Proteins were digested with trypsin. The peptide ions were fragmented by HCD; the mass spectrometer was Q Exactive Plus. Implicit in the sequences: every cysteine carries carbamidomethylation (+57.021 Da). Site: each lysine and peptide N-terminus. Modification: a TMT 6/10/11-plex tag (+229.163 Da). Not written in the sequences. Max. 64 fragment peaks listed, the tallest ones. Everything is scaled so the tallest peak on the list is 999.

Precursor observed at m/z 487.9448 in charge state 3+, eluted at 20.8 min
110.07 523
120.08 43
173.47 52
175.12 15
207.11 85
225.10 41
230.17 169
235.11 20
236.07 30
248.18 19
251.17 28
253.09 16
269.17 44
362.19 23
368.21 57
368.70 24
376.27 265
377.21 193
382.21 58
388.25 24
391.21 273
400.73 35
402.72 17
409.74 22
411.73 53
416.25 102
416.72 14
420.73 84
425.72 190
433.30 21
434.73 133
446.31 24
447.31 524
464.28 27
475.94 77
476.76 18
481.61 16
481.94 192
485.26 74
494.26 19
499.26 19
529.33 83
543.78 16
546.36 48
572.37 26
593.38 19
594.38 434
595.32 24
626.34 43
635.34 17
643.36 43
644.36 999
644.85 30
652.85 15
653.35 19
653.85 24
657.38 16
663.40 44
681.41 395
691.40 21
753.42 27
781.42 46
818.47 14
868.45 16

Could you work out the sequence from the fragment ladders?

Precursor m/z 487.9448 at 3+ works out to 1460.813 Da neutral mass.

y series | from C-terminus | start H2O + H+ (19.018):
y1 376.27: +357.25 = K(+229.16)
y2 447.31: +71.04 = A
y3 594.38: +147.07 = F
y4 681.41: +87.03 = S
y5 818.47: +137.06 = H
Remaining mass between the last y ion and MH+: 643.35 = an unread stretch

For the b series, read from the N-terminus and start from a proton (1.007):
b1 416.25: +415.24 = W with the terminal +229.16
b2 529.33: +113.08 = L/I
b3 644.36: +115.03 = D
b4 781.42: +137.06 = H
b5 868.45: +87.03 = S
Subtracting water and the last b ion from MH+: 575.36 = an unread stretch

The peptide in the match is WIDHSFAK, at 1460.818 Da by calculation. The ladders do not distinguish L from I.

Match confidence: 99%
Marked peaks:
y1 376.27
y2 447.31
y3 594.38
y4 681.41
y5 818.47
y5++ 409.74
b1 416.25
b2 529.33
b3 644.36
b4 781.42
b4++ 391.21
b5 868.45
b5++ 434.73
b7++ 543.78
y4-H2O 663.40
y5-H2O++ 400.73
b4-H2O++ 382.21
b5-H2O++ 425.72
b6-H2O++ 499.26
a1 388.25
a4 753.42
parent-H2O+++ 481.94
int. SF-CO 207.11
int. HS 225.10
int. SF 235.11
int. DH 253.09
immonium H 110.07
immonium F 120.08
whole tag 230.17